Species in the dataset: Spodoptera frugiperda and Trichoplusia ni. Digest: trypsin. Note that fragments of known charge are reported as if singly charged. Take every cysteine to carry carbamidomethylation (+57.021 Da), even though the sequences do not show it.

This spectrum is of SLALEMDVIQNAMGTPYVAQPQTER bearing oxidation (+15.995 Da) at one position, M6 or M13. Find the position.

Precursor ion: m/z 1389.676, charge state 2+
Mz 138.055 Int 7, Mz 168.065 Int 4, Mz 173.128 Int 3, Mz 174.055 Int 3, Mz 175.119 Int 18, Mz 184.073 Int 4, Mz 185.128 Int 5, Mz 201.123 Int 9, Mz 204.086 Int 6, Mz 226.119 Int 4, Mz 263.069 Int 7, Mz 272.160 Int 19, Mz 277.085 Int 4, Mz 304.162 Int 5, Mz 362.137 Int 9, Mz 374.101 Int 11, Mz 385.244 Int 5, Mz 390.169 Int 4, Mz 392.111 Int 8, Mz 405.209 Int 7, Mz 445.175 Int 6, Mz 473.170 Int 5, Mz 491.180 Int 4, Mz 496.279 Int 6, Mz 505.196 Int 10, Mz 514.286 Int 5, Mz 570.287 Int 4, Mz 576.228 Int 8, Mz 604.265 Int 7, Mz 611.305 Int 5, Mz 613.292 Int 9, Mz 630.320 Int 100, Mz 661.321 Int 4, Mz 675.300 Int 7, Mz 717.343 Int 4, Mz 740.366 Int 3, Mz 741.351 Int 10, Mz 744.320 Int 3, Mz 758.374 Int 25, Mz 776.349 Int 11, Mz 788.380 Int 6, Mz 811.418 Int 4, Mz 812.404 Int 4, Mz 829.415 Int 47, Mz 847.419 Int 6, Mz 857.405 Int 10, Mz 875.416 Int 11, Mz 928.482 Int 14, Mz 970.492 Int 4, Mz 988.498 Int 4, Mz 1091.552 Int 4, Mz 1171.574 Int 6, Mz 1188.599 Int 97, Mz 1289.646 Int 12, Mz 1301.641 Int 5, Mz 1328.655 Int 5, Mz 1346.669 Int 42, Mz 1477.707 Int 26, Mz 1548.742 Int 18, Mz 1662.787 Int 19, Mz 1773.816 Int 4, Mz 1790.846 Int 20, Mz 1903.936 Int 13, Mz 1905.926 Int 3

When tested against y13 at 1477.707, y15 at 1662.787 and y16 at 1790.846, the placement at M6 holds and the placement at M13 does not. It is on M6, making the peptide SLALEM[Oxidation]DVIQNAMGTPYVAQPQTER.

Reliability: 0.99
Ions assigned:
y1 175.119
y2 304.162
y3 405.209
y5 630.320
y6 758.374
y7 829.415
y8 928.482
y9 1091.552
y10 1188.599
y11 1289.646
y12 1346.669
y13 1477.707
y14 1548.742
y15 1662.787
y16 1790.846
y17 1903.936
b2 201.123
b3 272.160
b4 385.244
b5 514.286
b6 661.321
b7 776.349
b8 875.416
b9 988.498
b12 1301.641
y5-NH3 613.292
y6-H2O 740.366
y6-NH3 741.351
y10-NH3 1171.574
y12-H2O 1328.655
y16-NH3 1773.816
b5-H2O 496.279
b8-CH4SO 811.418
b8-H2O 857.405
b9-H2O 970.492
a2 173.128
a8 847.419
int LA 185.128
int QP 226.119
int M[Oxidation]D 263.069
int EM[Oxidation] 277.085
int M[Oxidation]DV 362.137
int EM[Oxidation]D-H2O 374.101
int LEM[Oxidation] 390.169
int EM[Oxidation]D 392.111
int EM[Oxidation]DV 491.180
int LEM[Oxidation]D 505.196